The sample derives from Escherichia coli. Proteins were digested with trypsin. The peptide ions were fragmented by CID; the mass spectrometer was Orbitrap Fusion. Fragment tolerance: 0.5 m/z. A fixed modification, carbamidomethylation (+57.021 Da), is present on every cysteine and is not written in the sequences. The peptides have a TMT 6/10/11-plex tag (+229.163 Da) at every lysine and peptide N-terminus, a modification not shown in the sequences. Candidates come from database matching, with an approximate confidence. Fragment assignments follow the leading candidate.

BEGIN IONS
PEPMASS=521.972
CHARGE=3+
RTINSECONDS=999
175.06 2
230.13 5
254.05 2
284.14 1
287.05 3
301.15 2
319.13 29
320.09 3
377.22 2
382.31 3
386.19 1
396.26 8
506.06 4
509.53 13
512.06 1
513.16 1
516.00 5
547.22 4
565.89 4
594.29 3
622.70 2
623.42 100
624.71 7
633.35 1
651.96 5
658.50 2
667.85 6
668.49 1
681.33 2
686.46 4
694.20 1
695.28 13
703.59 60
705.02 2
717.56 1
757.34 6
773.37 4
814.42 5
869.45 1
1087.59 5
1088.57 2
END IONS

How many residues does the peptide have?
Number of residues: 10.

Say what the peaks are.
175.06 (y1 +R) | 319.13 (y3 +GS) | 547.22 (y5 +ID) | 773.37 (y7 +PE) | 594.29 (y9++ +GK) | 377.22 (b1 +F) | 396.26 (b3++ +GK) | 509.53 (b5++ +PE) | 623.42 (b7++ +ID) | 651.96 (b8++ +G) | 695.28 (b9++ +S) | 686.46 (b9-H2O++) | 516.00 (prec-H2O+++)

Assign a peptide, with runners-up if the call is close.
FGKPEIDGSR (high, 99%)

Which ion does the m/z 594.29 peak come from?
The peak at m/z 594.29 belongs to y9++, i.e. the last 9 residues (GKPEIDGSR), charge 2+.

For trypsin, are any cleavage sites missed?
None present.

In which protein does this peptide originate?
Formate-dependent phosphoribosylglycinamide formyltransferase (purT, Q8XCJ9), residues 353 to 362.